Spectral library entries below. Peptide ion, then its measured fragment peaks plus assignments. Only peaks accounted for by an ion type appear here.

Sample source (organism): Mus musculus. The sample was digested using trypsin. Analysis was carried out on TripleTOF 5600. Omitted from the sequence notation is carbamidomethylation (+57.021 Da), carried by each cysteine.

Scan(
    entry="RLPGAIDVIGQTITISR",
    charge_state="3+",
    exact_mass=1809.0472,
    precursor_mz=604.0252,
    mz_values=[175.117, 245.125, 459.252, 467.308, 476.280, 495.309, 589.367, 690.404, 706.388, 723.410, 822.481, 875.494, 907.571, 935.564, 992.583],
    intensity_values=[27, 28, 16, 28, 32, 28, 33, 32, 23, 100, 59, 64, 15, 23, 18],
    annotation=["y1", "y2-17", "y4-17", "a5", "y4", "b5", "y5", "y6", "b7-17", "b7", "b8", "y8", "a9", "b9", "b10"]
)
Confidence: 0.99